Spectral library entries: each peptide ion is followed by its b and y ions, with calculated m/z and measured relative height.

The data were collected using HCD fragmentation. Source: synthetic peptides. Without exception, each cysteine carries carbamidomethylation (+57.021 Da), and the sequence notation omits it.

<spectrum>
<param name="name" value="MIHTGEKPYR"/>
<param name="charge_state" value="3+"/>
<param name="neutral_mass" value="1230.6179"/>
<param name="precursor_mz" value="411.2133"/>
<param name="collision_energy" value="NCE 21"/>
<peaks>
<peak x="175.119" rel="20" ann="y1"/>
<peak x="218.121" rel="90" ann="y3++"/>
<peak x="245.132" rel="80" ann="b2"/>
<peak x="282.169" rel="10" ann="y4++"/>
<peak x="338.182" rel="10" ann="y2"/>
<peak x="375.201" rel="40" ann="y6++"/>
<peak x="382.191" rel="50" ann="b3"/>
<peak x="399.202" rel="30" ann="b7++"/>
<peak x="425.725" rel="140" ann="y7++"/>
<peak x="435.235" rel="240" ann="y3"/>
<peak x="483.238" rel="10" ann="b4"/>
<peak x="494.254" rel="1000" ann="y8++"/>
<peak x="540.260" rel="20" ann="b5"/>
<peak x="550.796" rel="390" ann="y9++"/>
<peak x="563.330" rel="20" ann="y4"/>
<peak x="669.302" rel="70" ann="b6"/>
<peak x="749.394" rel="40" ann="y6"/>
<peak x="797.397" rel="10" ann="b7"/>
<peak x="850.442" rel="50" ann="y7"/>
</peaks>
</spectrum>

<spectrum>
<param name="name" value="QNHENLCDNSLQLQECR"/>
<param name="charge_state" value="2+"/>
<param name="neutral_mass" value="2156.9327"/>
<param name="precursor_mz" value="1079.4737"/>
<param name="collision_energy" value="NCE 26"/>
<peaks>
<peak x="175.119" rel="89" ann="y1"/>
<peak x="335.150" rel="378" ann="y2"/>
<peak x="380.168" rel="200" ann="b3"/>
<peak x="464.192" rel="367" ann="y3"/>
<peak x="509.210" rel="256" ann="b4"/>
<peak x="592.251" rel="400" ann="y4"/>
<peak x="623.253" rel="122" ann="b5"/>
<peak x="705.335" rel="378" ann="y5"/>
<peak x="736.337" rel="256" ann="b6"/>
<peak x="833.393" rel="355" ann="y6"/>
<peak x="896.368" rel="100" ann="b7"/>
<peak x="946.477" rel="122" ann="y7"/>
<peak x="958.423" rel="1000" ann="y15++"/>
<peak x="1011.395" rel="256" ann="b8"/>
<peak x="1015.444" rel="111" ann="y16++"/>
<peak x="1033.510" rel="144" ann="y8"/>
<peak x="1125.438" rel="44" ann="b9"/>
<peak x="1147.552" rel="511" ann="y9"/>
<peak x="1262.579" rel="200" ann="y10"/>
<peak x="1325.554" rel="56" ann="b11"/>
<peak x="1422.610" rel="322" ann="y11"/>
<peak x="1453.612" rel="78" ann="b12"/>
<peak x="1535.694" rel="111" ann="y12"/>
<peak x="1566.697" rel="44" ann="b13"/>
<peak x="1649.737" rel="122" ann="y13"/>
</peaks>
</spectrum>

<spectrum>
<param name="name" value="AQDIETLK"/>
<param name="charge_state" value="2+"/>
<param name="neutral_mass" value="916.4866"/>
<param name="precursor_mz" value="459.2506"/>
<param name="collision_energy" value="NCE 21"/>
<peaks>
<peak x="147.113" rel="20" ann="y1"/>
<peak x="200.103" rel="350" ann="b2"/>
<peak x="260.197" rel="20" ann="y2"/>
<peak x="315.130" rel="70" ann="b3"/>
<peak x="361.245" rel="40" ann="y3"/>
<peak x="423.732" rel="110" ann="y7++"/>
<peak x="490.287" rel="70" ann="y4"/>
<peak x="603.371" rel="110" ann="y5"/>
<peak x="718.398" rel="1000" ann="y6"/>
<peak x="846.457" rel="20" ann="y7"/>
</peaks>
</spectrum>

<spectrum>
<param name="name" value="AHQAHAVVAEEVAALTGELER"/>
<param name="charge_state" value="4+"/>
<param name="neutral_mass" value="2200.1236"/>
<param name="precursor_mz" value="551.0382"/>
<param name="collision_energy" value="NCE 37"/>
<peaks>
<peak x="175.119" rel="160" ann="y1"/>
<peak x="209.103" rel="90" ann="b2"/>
<peak x="273.133" rel="120" ann="b5++"/>
<peak x="304.162" rel="50" ann="y2"/>
<peak x="308.651" rel="160" ann="b6++"/>
<peak x="337.162" rel="40" ann="b3"/>
<peak x="352.682" rel="10" ann="y6++"/>
<peak x="358.185" rel="130" ann="b7++"/>
<peak x="407.720" rel="250" ann="b8++"/>
<peak x="417.246" rel="160" ann="y3"/>
<peak x="443.238" rel="290" ann="b9++"/>
<peak x="507.759" rel="490" ann="b10++"/>
<peak x="545.258" rel="60" ann="b5"/>
<peak x="546.288" rel="100" ann="y4"/>
<peak x="572.281" rel="1000" ann="b11++"/>
<peak x="603.310" rel="620" ann="y5"/>
<peak x="616.295" rel="110" ann="b6"/>
<peak x="621.815" rel="230" ann="b12++"/>
<peak x="657.333" rel="100" ann="b13++"/>
<peak x="692.852" rel="10" ann="b14++"/>
<peak x="704.357" rel="700" ann="y6"/>
<peak x="715.363" rel="240" ann="b7"/>
<peak x="814.432" rel="210" ann="b8"/>
<peak x="817.441" rel="230" ann="y7"/>
<peak x="885.469" rel="110" ann="b9"/>
<peak x="888.479" rel="150" ann="y8"/>
<peak x="959.516" rel="80" ann="y9"/>
<peak x="1014.512" rel="130" ann="b10"/>
<peak x="1143.554" rel="220" ann="b11"/>
</peaks>
</spectrum>

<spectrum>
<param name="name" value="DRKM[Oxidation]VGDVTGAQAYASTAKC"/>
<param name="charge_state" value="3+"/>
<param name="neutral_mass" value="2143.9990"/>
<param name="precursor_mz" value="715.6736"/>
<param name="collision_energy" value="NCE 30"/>
<peaks>
<peak x="179.048" rel="448" ann="y1"/>
<peak x="307.143" rel="448" ann="y2"/>
<peak x="378.181" rel="224" ann="y3"/>
<peak x="400.684" rel="60" ann="y7++"/>
<peak x="409.695" rel="328" ann="b7++"/>
<peak x="459.229" rel="164" ann="b8++"/>
<peak x="479.228" rel="179" ann="y4"/>
<peak x="509.753" rel="194" ann="b9++"/>
<peak x="535.750" rel="60" ann="y10++"/>
<peak x="538.264" rel="104" ann="b10++"/>
<peak x="547.266" rel="90" ann="b4"/>
<peak x="566.260" rel="642" ann="y5"/>
<peak x="573.782" rel="388" ann="b11++"/>
<peak x="614.785" rel="90" ann="y12++"/>
<peak x="637.297" rel="821" ann="y6"/>
<peak x="637.812" rel="657" ann="b12++"/>
<peak x="646.334" rel="119" ann="b5"/>
<peak x="664.319" rel="179" ann="y13++"/>
<peak x="673.330" rel="642" ann="b13++"/>
<peak x="754.862" rel="239" ann="b14++"/>
<peak x="790.380" rel="134" ann="b15++"/>
<peak x="800.361" rel="1000" ann="y7"/>
<peak x="818.383" rel="224" ann="b7"/>
<peak x="871.398" rel="1000" ann="y8"/>
<peak x="873.395" rel="119" ann="y17++"/>
<peak x="917.451" rel="194" ann="b8"/>
<peak x="999.456" rel="328" ann="y9"/>
<peak x="1018.499" rel="75" ann="b9"/>
<peak x="1070.494" rel="90" ann="y10"/>
<peak x="1127.515" rel="343" ann="y11"/>
<peak x="1146.557" rel="239" ann="b11"/>
<peak x="1228.563" rel="134" ann="y12"/>
<peak x="1274.616" rel="75" ann="b12"/>
<peak x="1345.653" rel="60" ann="b13"/>
</peaks>
</spectrum>

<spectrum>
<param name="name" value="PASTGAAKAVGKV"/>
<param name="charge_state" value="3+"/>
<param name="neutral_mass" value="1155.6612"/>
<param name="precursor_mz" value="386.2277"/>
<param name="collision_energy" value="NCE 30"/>
<peaks>
<peak x="118.086" rel="540" ann="y1"/>
<peak x="169.097" rel="1000" ann="b2"/>
<peak x="246.181" rel="300" ann="y2"/>
<peak x="256.129" rel="370" ann="b3"/>
<peak x="301.205" rel="140" ann="y6++"/>
<peak x="303.203" rel="700" ann="y3"/>
<peak x="336.724" rel="80" ann="y7++"/>
<peak x="342.687" rel="30" ann="b8++"/>
<peak x="357.177" rel="80" ann="b4"/>
<peak x="372.242" rel="40" ann="y8++"/>
<peak x="400.753" rel="240" ann="y9++"/>
<peak x="402.271" rel="320" ann="y4"/>
<peak x="414.198" rel="180" ann="b5"/>
<peak x="427.740" rel="50" ann="b10++"/>
<peak x="451.277" rel="450" ann="y10++"/>
<peak x="456.251" rel="40" ann="b11++"/>
<peak x="473.308" rel="680" ann="y5"/>
<peak x="485.235" rel="310" ann="b6"/>
<peak x="494.793" rel="560" ann="y11++"/>
<peak x="520.298" rel="90" ann="b12++"/>
<peak x="530.311" rel="510" ann="y12++"/>
<peak x="556.273" rel="140" ann="b7"/>
<peak x="601.403" rel="200" ann="y6"/>
<peak x="672.440" rel="190" ann="y7"/>
<peak x="743.477" rel="50" ann="y8"/>
<peak x="755.405" rel="50" ann="b9"/>
<peak x="800.499" rel="330" ann="y9"/>
<peak x="854.473" rel="40" ann="b10"/>
<peak x="901.547" rel="110" ann="y10"/>
<peak x="911.495" rel="30" ann="b11"/>
</peaks>
</spectrum>

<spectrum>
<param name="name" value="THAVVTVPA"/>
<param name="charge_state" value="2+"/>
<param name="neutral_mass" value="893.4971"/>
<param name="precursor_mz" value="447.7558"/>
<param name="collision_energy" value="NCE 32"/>
<peaks>
<peak x="187.108" rel="1000" ann="y2"/>
<peak x="239.114" rel="110" ann="b2"/>
<peak x="310.151" rel="180" ann="b3"/>
<peak x="409.219" rel="180" ann="b4"/>
<peak x="508.288" rel="100" ann="b5"/>
<peak x="609.336" rel="90" ann="b6"/>
<peak x="708.404" rel="30" ann="b7"/>
</peaks>
</spectrum>